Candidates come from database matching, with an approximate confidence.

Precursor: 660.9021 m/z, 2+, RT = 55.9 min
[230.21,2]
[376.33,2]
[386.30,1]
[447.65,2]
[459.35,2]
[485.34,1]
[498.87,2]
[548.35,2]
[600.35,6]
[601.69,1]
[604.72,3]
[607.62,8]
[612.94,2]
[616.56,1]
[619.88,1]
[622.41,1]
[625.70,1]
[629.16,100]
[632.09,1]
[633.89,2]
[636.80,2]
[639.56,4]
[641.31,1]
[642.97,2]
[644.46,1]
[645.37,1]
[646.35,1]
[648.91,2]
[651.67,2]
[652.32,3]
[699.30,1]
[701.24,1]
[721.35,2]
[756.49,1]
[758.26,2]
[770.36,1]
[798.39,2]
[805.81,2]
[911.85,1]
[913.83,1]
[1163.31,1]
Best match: (tmt)-GVVDVVM(ox)K(tmt) 0.90
Chemical formula: C53[13C]8H107N11[15N]2O16S
Theoretical neutral mass: 1319.7889 Da
Mass error: +0.6 ppm
Bonds covered: 1 of 7
Organism: Homo sapiens
Observed mass: 1319.790 Da
Residues whose order the peaks leave open: G1-D4, V5-K8
Fragment annotation: 600.35 is b4 | 651.67 is precursor-18^2+ | 721.35 is y4

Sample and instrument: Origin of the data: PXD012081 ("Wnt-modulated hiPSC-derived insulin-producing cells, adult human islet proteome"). Sample organism: Homo sapiens. Protease: trypsin. Recorded with CID fragmentation (instrument: Orbitrap Fusion). Low-resolution MS/MS; allow 0.5 m/z on fragment masses.